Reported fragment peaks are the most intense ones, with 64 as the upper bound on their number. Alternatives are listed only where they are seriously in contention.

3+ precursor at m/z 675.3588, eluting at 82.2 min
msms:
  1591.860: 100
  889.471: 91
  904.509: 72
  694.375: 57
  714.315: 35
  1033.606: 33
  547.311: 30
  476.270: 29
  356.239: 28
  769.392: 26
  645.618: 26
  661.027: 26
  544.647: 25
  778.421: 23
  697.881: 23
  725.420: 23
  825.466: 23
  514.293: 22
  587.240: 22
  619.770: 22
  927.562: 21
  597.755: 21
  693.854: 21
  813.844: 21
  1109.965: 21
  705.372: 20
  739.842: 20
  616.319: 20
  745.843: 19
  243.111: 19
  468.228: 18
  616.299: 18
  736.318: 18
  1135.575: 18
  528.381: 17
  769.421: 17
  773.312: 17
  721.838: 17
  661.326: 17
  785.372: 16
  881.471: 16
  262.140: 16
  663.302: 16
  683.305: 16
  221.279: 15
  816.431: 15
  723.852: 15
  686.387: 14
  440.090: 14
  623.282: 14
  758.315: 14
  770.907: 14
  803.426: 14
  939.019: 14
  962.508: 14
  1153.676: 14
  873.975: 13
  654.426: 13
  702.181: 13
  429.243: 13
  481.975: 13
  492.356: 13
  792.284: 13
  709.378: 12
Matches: {"FVWTTLEDKPIFATIDK": "very strong, 99%"}
Calculated mass: 2023.0666 Da; Precursor mass error: -6.0 ppm; Precursor neutral mass: 2023.055 Da; Order taken from the database: T4-K9, P10-I11, T14-I15, D16-K17
Explained peaks: 262.140 y2, 476.270 y4, 547.311 y5, 694.375 y6, 904.509 y8, 1591.860 y14, 889.471 y15++, 939.019 y16++, 686.387 y12-H2O++, 816.431 b14-H2O++

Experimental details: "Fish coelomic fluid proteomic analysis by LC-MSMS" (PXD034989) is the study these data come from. The digest was prepared with trypsin. MS/MS acquired on timsTOF Pro.